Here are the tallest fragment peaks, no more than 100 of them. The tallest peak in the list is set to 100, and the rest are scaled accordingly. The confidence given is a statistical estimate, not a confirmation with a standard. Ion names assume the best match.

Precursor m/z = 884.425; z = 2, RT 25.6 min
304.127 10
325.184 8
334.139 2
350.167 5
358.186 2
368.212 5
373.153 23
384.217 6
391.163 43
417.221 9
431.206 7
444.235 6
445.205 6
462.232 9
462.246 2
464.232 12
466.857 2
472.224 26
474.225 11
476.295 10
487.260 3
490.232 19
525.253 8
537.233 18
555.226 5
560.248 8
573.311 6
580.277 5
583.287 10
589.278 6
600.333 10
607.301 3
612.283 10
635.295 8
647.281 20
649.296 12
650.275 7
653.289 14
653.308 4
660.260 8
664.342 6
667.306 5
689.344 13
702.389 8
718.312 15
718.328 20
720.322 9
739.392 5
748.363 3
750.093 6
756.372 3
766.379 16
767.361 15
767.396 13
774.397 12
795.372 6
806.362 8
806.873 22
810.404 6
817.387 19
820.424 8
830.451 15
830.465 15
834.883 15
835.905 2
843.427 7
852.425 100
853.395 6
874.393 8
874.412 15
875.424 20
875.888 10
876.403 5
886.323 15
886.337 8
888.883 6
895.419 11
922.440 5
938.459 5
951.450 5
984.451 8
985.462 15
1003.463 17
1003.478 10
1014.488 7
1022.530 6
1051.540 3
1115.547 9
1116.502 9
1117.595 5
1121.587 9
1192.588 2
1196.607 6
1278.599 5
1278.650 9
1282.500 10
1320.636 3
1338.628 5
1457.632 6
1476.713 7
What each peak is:
- 431.206: y3
- 560.248: y4
- 647.281: y5
- 718.312: y6
- 817.387: y7
- 874.412: y8
- 1115.547: y10
- 1278.599: y11
- 689.344: y12++
- 834.883: y15++
- 304.127: b3
- 391.163: b4
- 490.232: b5
- 653.289: b6
- 766.379: b7
- 951.450: b9
- 810.404: y8-CH4SO
- 984.451: y9-H2O
- 373.153: b4-H2O
- 472.224: b5-H2O
- 635.295: b6-H2O
- 748.363: b7-H2O
- 852.425: p-CH4SO++
- 875.424: p-H2O++
- 334.139: int M(ox)SV
- 350.167: int SVY
- 462.232: int YIQG
Plausible peptides: {"VGM(ox)SVYIQGVASEHM(ox)K": "99%"}
PTMs: oxidation on M3 and oxidation on M15
Chemical formula: C75H122N20O25S2
Matched intensity: 43%
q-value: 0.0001
Source protein: Galectin-4 (LGALS4, Q3T0D6)
Residues: 29-44
Species: Bos taurus
Order taken from the database: G2-M3, H14-K16

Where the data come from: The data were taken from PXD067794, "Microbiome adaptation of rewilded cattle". The sample analysed here came from Bos taurus. Conditions of this sample: material: feces; setting: rewilded free-ranging herd, forest and coastal foraging; extract: microbial cell protein, in-gel tryptic digest. Proteins were digested with trypsin. For these measurements the instrument was timsTOF Pro.